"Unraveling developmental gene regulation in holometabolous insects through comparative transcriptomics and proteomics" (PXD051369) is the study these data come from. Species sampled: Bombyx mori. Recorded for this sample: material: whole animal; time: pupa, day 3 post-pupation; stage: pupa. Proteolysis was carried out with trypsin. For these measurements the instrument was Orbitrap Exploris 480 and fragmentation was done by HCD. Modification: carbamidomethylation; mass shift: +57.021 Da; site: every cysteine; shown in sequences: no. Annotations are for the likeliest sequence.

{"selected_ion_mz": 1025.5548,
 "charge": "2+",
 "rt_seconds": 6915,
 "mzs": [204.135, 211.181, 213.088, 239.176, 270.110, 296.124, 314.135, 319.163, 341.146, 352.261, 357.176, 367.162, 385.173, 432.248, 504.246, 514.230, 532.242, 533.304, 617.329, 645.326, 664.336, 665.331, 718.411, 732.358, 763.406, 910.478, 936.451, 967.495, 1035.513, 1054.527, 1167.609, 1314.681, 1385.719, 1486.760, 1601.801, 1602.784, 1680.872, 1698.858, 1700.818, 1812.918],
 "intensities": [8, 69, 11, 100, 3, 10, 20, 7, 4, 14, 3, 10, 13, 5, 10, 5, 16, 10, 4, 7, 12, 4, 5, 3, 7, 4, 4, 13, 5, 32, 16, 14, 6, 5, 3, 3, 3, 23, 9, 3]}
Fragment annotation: 204.135 -> y2 +GK, 319.163 -> y3 +D, 432.248 -> y4 +L, 664.336 -> y6 +MT, 763.406 -> y7 +V, 910.478 -> y8 +F, 967.495 -> y9 +G, 1054.527 -> y10 +S, 1167.609 -> y11 +I, 1314.681 -> y12 +F, 1385.719 -> y13 +A, 1486.760 -> y14 +T, 1601.801 -> y15 +D, 1698.858 -> y16 +P, 239.176 -> b2 +[Delta:H(2)C(2)]-VL, 352.261 -> b3 +L, 718.411 -> b7-H2O, 211.181 -> a2, 213.088 -> int(PD), 296.124 -> int(PDT-H2O), 314.135 -> int(PDT), 385.173 -> int(PDTA), 532.242 -> int(PDTAF), 645.326 -> int(PDTAFI)
Rank 1: [Delta:H(2)C(2)]-VLLPDTAFISGFVMTLDGK
P(correct): 0.85
Other contenders: something else (0.15)
Modified residues: an acetaldehyde adduct on the N-terminus; Calculated monoisotopic mass: 2049.0857 Da; Cleavages seen: 15 of 18; Precursor neutral mass: 2049.095 Da